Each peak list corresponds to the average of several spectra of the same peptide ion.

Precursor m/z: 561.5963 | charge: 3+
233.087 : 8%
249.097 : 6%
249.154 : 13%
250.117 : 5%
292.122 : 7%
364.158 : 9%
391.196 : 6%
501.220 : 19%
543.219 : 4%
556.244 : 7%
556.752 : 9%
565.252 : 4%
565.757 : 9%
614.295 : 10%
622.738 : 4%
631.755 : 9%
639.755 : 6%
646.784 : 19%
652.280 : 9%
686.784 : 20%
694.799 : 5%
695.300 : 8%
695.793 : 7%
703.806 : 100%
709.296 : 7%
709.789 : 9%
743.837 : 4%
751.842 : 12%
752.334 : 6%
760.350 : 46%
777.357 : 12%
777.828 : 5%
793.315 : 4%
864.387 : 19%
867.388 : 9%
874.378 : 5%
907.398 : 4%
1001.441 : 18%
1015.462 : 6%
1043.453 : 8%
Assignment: YINYQHSYIHGC(cam)K - 99%
Modifications: carbamidomethylation on C12
Chemical formula: C76H107N21O21S
Monoisotopic mass: 1681.7671 Da
Explained intensity: 71%
Matched peaks: 249.154 (a2), 292.122 (internal-YQ), 364.158 (y3), 391.196 (b3), 501.220 (y4), 543.219 (internal-NYQH), 556.244 (y9-H2O^2), 556.752 (y9-H2O^2 13C), 565.252 (y9^2), 614.295 (y5), 646.784 (y10^2), 694.799 (y11-H2O^2), 695.300 (y11-NH3^2), 695.793 (y11-NH3^2 13C), 703.806 (y11^2), 751.842 (y12-NH3^2), 752.334 (y12-NH3^2 13C), 760.350 (y12^2), 777.357 (y6), 864.387 (y7), 1001.441 (y8)

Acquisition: Biological source: Zea mays. MS2 fragmentation method: CID.